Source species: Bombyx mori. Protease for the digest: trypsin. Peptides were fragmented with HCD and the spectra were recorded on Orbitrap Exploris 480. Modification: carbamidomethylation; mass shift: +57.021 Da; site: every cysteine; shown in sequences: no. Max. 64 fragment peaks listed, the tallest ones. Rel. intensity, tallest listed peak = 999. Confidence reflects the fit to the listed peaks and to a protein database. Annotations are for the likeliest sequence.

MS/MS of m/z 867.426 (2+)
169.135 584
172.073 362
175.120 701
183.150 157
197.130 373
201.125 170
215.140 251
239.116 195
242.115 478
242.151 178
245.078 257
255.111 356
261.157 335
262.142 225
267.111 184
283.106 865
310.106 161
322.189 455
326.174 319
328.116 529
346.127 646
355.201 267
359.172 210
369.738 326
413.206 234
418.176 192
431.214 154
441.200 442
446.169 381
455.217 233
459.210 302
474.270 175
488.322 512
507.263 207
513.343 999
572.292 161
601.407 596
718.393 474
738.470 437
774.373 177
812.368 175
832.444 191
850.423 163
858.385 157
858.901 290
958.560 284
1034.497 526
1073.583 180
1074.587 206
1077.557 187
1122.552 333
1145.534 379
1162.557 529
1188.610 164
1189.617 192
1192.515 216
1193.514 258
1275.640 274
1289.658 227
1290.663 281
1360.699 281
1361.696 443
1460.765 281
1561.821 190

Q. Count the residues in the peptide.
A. 15 residues long.

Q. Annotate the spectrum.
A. [(261.157, "y2+ +NK"), (474.270, "y4+ +NV"), (718.393, "y6+ +PF"), (832.444, "y7+ +N"), (1034.497, "y9+ +SD"), (1162.557, "y10+ +Q"), (1275.640, "y11+ +I"), (245.078, "b2+ +ED"), (346.127, "b3+ +T"), (459.210, "b4+ +L"), (572.292, "b5+ +I"), (1145.534, "y10-NH3+"), (328.116, "b3-H2O+"), (441.200, "b4-H2O+"), (431.214, "a4+"), (359.172, "internal-NPF")]

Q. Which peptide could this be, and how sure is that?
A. EDTLIQSDNPFNVNK
Reliability: very high

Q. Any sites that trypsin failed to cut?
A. No missed sites.